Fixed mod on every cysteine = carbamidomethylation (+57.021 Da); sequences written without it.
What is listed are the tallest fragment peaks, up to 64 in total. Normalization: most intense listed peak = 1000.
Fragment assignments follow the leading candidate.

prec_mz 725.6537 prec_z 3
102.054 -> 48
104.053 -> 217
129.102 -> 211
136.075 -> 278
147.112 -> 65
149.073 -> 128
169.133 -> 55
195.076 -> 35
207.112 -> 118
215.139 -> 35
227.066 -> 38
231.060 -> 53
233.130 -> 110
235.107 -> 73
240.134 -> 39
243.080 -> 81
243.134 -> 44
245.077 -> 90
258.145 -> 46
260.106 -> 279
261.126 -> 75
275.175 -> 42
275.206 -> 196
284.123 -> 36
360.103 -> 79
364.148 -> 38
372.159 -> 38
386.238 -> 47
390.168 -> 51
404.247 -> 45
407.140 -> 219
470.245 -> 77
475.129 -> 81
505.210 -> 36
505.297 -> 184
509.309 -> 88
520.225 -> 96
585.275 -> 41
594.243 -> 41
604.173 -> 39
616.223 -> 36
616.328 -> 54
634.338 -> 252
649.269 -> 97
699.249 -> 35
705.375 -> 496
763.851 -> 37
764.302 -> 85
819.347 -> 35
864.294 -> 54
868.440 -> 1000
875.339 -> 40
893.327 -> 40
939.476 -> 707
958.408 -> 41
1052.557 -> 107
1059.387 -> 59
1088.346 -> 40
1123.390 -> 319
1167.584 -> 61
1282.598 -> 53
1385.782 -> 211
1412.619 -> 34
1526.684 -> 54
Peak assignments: 147.11 -> y1, 275.21 -> y2, 404.25 -> y3, 505.30 -> y4, 634.34 -> y5, 705.38 -> y6, 868.44 -> y7, 939.48 -> y8, 470.25 -> y8 2+, 1052.56 -> y9, 1167.58 -> y10, 1282.60 -> y11, 1526.68 -> y13, 763.85 -> y13 2+, 260.11 -> b2, 407.14 -> b3, 520.23 -> b4, 649.27 -> b5, 764.30 -> b6, 893.33 -> b7, 1123.39 -> b9, 129.10 -> y1-H2O, 386.24 -> y3-H2O, 616.33 -> y5-H2O, 243.08 -> b2-NH3, 1059.39 -> b9-CH4SO, 207.11 -> AY-CO internal, 215.14 -> LE-CO internal, 227.07 -> ED-H2O internal, 231.06 -> DD internal, 233.13 -> M[Oxidation]L-CO internal, 235.11 -> AY internal, 240.13 -> EK-H2O internal, 243.13 -> LE internal, 245.08 -> ED internal, 258.15 -> EK internal, 261.13 -> M[Oxidation]L internal, 360.10 -> DED internal, 364.15 -> YAE internal, 372.16 -> M[Oxidation]LE-H2O internal, 390.17 -> M[Oxidation]LE internal, 475.13 -> DEDD internal, 102.05 -> immonium E, 104.05 -> immonium M, 136.08 -> immonium Y
Peptide call: MQM[Oxidation]LEDEDDLAYAETEKK (prob. 99%)
Theoretical neutral mass: 2173.9395 Da | Precursor error: -0.1 ppm | Share of listed intensity explained: 86% | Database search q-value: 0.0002 | Neutral mass: 2173.939 Da | Order not fixed by the main ion series: M1-Q2

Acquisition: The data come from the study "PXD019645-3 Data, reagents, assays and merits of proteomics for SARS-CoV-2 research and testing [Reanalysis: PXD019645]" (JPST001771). Sample conditions: material: cells. The protein sample was treated with trypsin for digestion. What were the spectra measured on? Orbitrap Fusion Lumos.